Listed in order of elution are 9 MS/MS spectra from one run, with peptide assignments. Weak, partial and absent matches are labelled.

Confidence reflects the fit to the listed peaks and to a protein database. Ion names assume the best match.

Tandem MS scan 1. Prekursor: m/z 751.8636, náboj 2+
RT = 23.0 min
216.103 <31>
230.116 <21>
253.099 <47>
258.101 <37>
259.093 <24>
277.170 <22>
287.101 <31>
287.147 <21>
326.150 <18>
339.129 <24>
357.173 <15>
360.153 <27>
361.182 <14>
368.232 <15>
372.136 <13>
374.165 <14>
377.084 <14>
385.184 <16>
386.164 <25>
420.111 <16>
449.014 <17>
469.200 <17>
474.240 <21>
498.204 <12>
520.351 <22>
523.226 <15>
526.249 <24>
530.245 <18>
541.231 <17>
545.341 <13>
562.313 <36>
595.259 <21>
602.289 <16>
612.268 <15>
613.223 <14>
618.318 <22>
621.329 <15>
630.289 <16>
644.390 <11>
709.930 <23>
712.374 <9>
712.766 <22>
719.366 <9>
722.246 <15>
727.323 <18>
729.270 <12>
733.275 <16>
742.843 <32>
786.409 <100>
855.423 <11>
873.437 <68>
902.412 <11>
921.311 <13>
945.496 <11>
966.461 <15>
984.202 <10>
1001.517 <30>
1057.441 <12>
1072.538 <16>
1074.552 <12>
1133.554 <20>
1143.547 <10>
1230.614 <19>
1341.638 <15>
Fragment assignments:
mz,ion
618.318,y(6)
786.409,y(8) +PA
873.437,y(9) +S
1001.517,y(11) +GA
1072.538,y(12) +A
1230.614,y(14) +SA
360.153,b(4)
630.289,b(8)
374.165,y(3)-NH3
855.423,y(9)-H2O
1341.638,y(15)-NH3
541.231,b(7)-H2O
612.268,b(8)-H2O
602.289,a(8)
742.843,precursor-H2O²⁺
Putative peptide: SGQSAAGASPAGGIDTR
Certainty: 0.90

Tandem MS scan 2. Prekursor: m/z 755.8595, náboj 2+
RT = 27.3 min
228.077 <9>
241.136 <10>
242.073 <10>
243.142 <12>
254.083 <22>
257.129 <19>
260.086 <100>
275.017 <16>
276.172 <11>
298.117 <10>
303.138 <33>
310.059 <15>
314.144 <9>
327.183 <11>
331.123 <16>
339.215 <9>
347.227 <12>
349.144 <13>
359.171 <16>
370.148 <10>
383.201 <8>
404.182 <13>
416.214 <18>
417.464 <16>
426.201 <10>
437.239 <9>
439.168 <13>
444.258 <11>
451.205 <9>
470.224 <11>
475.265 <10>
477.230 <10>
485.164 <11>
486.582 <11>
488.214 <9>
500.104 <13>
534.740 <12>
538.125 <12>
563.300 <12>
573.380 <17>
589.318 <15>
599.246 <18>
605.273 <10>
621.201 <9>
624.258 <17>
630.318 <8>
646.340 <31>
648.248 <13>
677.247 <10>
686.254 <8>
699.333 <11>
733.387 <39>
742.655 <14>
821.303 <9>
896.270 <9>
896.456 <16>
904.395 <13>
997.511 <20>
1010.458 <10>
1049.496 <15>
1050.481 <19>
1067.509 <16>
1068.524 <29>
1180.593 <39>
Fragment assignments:
mz,ion
347.227,y(3) +TVK
646.340,y(7)
733.387,y(8) +S
896.456,y(9) +Y
1067.509,y(11) +GN
1180.593,y(12) +I
260.086,b(3) +SDG
331.123,b(4) +A
1049.496,y(11)-H2O
1050.481,y(11)-NH3
242.073,b(3)-H2O
426.201,b(5)-H2O
Putative peptide: SDGAIGNYSGGGQTVK
Certainty: 0.90

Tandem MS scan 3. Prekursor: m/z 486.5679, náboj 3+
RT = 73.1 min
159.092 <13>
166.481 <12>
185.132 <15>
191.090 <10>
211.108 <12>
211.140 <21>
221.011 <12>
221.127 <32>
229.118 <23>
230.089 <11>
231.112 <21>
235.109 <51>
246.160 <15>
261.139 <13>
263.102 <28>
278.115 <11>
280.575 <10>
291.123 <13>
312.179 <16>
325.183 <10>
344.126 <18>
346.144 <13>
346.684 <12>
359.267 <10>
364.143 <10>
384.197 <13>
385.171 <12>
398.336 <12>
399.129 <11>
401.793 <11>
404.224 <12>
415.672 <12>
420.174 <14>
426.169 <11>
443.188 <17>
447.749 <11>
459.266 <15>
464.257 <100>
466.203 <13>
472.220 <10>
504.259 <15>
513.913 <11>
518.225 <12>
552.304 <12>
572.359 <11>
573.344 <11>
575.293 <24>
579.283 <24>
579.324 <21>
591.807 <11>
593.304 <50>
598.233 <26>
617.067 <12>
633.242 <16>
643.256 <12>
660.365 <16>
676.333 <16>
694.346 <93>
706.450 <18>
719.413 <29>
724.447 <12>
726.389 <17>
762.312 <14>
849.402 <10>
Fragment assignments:
mz,ion
246.160,y(2) +AR
464.257,y(4) +FA
593.304,y(5) +E
694.346,y(6) +T
404.224,y(7)²⁺ +L
263.102,b(2) +DF
575.293,y(5)-H2O
676.333,y(6)-H2O
346.144,b(3)-H2O
518.225,b(5)-H2O
633.242,b(6)-H2O
235.109,a(2)
Putative peptide: DFTATDLTEFAAR
Certainty: 0.99

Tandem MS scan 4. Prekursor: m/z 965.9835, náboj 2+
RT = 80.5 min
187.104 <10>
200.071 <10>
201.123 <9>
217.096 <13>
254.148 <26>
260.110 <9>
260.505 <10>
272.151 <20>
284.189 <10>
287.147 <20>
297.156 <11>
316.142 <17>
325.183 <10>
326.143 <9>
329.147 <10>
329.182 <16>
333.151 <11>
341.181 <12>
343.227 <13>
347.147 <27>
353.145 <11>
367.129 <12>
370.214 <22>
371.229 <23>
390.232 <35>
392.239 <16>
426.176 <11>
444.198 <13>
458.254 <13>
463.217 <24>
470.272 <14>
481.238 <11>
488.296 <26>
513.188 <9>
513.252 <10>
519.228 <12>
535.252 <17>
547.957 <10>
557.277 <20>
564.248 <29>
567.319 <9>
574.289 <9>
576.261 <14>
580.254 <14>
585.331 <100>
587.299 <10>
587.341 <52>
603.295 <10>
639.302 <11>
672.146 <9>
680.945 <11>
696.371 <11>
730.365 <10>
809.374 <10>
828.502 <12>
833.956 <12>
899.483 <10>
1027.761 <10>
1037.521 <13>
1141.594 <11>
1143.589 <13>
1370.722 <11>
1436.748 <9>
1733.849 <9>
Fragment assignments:
mz,ion
488.296,y(4)
585.331,y(5) +P
899.483,y(7) +WQ
1141.594,y(9) +LE
696.371,y(6)-NH3
Putative peptide: AQFSEVQLEWQPPPFK
Certainty: 0.90

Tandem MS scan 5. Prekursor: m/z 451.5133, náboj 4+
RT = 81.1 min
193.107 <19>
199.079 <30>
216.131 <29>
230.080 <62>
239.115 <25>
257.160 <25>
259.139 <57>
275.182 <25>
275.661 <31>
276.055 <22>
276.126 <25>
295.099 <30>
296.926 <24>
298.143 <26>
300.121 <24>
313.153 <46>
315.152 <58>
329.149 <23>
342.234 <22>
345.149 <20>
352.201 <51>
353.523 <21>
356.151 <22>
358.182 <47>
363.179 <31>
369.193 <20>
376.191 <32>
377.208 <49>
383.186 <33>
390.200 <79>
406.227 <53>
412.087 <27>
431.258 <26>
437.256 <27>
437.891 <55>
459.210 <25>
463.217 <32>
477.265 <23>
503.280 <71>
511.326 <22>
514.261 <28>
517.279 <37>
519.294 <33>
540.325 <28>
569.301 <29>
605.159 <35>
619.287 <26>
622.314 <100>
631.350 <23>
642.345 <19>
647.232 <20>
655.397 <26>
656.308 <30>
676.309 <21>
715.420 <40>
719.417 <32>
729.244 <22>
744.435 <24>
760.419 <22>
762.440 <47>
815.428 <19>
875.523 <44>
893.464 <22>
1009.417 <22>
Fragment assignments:
mz,ion
390.200,y(3) +DQK
503.280,y(4) +L
239.115,b(2) +TH
352.201,b(3) +L
762.440,b(7)
875.523,b(8) +L
257.160,y(2)-H2O
631.350,b(6)-H2O
744.435,b(7)-H2O
Putative peptide: THLPLSLLPQSLLDQK
Certainty: 0.90

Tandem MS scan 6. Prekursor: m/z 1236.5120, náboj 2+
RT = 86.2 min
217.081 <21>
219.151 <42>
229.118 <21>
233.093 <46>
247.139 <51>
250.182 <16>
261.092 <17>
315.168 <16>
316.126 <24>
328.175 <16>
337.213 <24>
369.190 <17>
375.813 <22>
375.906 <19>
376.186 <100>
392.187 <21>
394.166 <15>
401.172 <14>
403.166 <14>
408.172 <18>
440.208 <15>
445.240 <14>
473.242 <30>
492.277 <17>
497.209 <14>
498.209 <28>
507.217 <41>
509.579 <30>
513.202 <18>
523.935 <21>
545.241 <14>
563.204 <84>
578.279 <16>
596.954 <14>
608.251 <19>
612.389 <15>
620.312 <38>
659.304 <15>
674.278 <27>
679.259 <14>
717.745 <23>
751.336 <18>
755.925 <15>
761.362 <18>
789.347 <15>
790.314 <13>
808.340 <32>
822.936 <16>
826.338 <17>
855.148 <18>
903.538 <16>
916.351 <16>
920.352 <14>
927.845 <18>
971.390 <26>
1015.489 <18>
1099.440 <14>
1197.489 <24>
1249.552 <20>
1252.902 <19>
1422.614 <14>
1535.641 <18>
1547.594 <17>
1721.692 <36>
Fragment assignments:
mz,ion
563.204,y(4)
1099.440,y(8)
1721.692,y(13)
247.139,b(2) +FV
376.186,b(3) +E
507.217,b(4) +M
620.312,b(5) +L
219.151,a(2)
473.242,int VEML
Putative peptide: FVEMLMWSDHPEYPFHDEY
Certainty: 0.90

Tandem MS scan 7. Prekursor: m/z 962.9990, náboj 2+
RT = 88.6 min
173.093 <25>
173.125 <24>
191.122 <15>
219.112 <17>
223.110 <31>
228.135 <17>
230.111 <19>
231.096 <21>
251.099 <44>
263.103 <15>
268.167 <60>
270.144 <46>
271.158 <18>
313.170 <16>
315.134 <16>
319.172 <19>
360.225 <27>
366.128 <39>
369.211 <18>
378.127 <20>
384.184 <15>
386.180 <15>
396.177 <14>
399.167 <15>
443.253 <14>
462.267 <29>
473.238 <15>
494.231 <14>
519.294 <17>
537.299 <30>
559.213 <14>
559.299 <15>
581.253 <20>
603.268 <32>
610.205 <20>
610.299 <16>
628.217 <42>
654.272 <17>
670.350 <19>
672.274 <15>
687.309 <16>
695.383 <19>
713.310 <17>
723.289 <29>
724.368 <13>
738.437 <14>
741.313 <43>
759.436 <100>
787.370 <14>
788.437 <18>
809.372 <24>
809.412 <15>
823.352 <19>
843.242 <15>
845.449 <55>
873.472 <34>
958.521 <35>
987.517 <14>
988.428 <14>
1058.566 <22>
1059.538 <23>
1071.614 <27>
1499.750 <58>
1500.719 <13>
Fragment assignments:
mz,ion
360.225,y(4)
788.437,y(10)
845.449,y(11) +G
958.521,y(12) +I
1071.614,y(13) +I
251.099,b(2) +SY
366.128,b(3) +D
628.217,b(5) +FD
741.313,b(6) +L
610.205,b(5)-H2O
723.289,b(6)-H2O
223.110,a(2)
713.310,a(6)
228.135,int IGG
378.127,int DFD
Putative peptide: SYDFDLIIIGGGSGGLAAAK
Certainty: 0.90

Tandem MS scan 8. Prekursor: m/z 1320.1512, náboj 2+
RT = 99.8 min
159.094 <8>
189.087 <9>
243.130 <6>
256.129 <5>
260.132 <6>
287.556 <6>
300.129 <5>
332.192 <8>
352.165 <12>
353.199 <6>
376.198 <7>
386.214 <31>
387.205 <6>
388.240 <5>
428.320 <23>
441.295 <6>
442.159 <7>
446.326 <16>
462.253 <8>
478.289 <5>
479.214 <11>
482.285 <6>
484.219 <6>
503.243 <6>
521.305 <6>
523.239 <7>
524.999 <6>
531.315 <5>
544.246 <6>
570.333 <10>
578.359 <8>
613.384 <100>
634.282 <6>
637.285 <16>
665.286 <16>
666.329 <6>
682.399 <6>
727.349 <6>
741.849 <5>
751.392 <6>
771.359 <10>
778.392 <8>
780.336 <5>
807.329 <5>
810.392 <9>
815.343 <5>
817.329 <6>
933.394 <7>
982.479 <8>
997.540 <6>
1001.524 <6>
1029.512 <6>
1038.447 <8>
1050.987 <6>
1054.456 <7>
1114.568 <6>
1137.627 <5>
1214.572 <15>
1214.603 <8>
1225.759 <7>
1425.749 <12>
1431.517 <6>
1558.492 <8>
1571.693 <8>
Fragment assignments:
mz,ion
386.214,y(3) +PNR
1425.749,y(12)
479.214,b(4)
665.286,b(5) +W
778.392,b(6) +I
1214.572,b(10)
484.219,y(4)-NH3
1214.603,y(10)-NH3
159.094,W immonium
Putative peptide: YLSDWILHGEPPFDLIELDPNR
Certainty: 0.60

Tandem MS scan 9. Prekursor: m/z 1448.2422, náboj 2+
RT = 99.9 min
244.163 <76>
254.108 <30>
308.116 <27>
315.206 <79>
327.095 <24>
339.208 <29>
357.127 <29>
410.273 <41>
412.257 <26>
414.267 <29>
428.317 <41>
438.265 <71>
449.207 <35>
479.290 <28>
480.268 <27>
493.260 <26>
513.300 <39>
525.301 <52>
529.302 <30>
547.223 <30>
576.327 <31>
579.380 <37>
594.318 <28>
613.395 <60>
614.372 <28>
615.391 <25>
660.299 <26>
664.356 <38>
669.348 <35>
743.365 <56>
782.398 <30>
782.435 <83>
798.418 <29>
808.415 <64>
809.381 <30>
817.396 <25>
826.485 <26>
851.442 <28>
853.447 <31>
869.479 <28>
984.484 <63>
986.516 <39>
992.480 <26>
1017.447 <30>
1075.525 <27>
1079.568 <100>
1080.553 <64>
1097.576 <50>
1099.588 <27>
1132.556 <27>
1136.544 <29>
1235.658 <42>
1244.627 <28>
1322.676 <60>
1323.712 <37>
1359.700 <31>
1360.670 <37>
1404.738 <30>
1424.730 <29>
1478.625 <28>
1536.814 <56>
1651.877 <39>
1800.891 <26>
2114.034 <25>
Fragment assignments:
mz,ion
244.163,y(2) +PK
315.206,y(3) +A
414.267,y(4) +V
664.356,y(6) +SY
808.415,y(8) +SG
1079.568,y(11) +GTL
1235.658,y(13) +GV
1322.676,y(14) +S
1536.814,y(16) +LT
1651.877,y(17) +D
2114.034,y(21)
339.208,b(4)
438.265,b(5) +V
525.301,b(6) +S
669.348,b(8) +SG
782.435,b(9) +L
869.479,b(10) +S
984.484,b(11) +D
1097.576,b(12) +L
1244.627,b(13) +F
1359.700,b(14) +D
594.318,b(7)-H2O
851.442,b(10)-H2O
410.273,a(5)
Putative peptide: LGAPVSSGLSDLFDLTSGVGTLSGSYVAPK
Certainty: 0.99

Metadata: Organism(s): Rattus norvegicus. Experimental condition: strain: Sprague-Dawley; material: liver tissue. Digestion protease: trypsin. The mass spectrometer used for acquisition was impact II.